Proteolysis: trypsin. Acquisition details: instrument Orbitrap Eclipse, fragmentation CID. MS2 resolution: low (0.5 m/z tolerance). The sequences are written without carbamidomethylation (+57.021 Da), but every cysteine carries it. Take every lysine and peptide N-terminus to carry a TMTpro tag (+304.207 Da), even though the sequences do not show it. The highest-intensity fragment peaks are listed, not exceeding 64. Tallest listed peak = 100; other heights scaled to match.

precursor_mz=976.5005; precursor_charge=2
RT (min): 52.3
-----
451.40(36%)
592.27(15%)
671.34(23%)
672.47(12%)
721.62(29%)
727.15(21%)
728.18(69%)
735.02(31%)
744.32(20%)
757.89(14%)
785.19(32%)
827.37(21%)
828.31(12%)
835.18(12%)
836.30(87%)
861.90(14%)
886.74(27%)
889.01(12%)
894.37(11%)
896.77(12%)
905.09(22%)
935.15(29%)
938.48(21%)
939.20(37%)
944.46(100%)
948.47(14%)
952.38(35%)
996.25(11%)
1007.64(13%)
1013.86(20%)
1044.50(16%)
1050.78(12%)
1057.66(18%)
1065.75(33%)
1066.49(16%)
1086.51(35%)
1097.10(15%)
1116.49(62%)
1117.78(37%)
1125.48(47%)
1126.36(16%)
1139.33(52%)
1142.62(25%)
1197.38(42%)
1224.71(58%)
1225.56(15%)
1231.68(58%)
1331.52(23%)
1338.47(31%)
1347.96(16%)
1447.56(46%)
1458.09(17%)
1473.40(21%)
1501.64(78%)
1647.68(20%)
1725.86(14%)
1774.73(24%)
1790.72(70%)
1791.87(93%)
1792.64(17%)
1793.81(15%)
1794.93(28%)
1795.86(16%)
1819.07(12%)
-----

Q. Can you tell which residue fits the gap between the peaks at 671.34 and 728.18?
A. The observed gap, 56.84, agrees with the residue mass of glycine (G), 57.02.

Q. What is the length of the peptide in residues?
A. It contains 12 residues.

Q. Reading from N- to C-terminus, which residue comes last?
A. K, lysine.

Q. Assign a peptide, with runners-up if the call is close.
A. SLSEDCEVGGYK, very strong

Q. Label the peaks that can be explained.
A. 451.40 [y1+], 592.27 [b3+], 671.34 [y3+], 672.47 [y3+ isotope], 728.18 [y4+], 827.37 [y5+], 828.31 [y5+ isotope], 836.30 [b5+], 938.48 [y6-H2O+], 996.25 [b6+], 1116.49 [y7+], 1125.48 [b7+], 1126.36 [b7+ isotope], 1224.71 [b8+], 1225.56 [b8+ isotope], 1231.68 [y8+], 1338.47 [b10+], 1447.56 [y10+], 1501.64 [b11+]

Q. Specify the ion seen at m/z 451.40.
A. It is y1+ at m/z 451.40: the last residue (K), charge 1+.

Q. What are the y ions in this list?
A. y1, y3, y4, y5, y7, y8 and y10.